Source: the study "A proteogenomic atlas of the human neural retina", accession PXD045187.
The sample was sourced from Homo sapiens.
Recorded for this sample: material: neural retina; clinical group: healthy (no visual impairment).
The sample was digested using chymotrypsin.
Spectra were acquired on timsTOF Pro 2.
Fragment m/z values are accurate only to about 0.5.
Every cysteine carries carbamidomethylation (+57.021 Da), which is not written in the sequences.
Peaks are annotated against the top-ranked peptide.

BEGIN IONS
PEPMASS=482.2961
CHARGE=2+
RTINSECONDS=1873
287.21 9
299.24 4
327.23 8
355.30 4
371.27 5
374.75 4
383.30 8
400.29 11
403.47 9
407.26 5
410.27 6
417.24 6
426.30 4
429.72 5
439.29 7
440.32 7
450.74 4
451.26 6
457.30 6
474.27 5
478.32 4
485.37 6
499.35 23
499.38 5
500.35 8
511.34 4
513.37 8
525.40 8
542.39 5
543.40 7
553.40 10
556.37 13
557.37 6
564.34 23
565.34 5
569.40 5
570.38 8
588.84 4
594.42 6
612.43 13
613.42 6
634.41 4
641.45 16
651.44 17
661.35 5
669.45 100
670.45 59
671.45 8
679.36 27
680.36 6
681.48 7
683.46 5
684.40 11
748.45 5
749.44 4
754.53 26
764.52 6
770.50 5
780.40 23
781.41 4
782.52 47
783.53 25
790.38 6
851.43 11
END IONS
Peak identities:
mz,ion
564.34,y5+
287.21,b3+
400.29,b4+
499.35,b5+
612.43,b6+
669.45,b7+
782.52,b8+
383.30,b4-NH3+
594.42,b6-H2O+
651.44,b7-H2O+
764.52,b8-H2O+
641.45,a7+
754.53,a8+
565.34,y5+ M+1
613.42,b6+ M+1
783.53,b8+ M+1
Top hit: TKGLVLGIY
Conf.: 99%
Modifications: none | Formula: C46H78N10O12 | Calculated mass: 962.5801 Da | Precursor error: -2.5 ppm | Matched intensity: 47% | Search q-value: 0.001 | Source protein: Cytosol aminopeptidase (LAP3, P28838) | Observed mass: 962.578 Da | Order taken from the database: T1-G3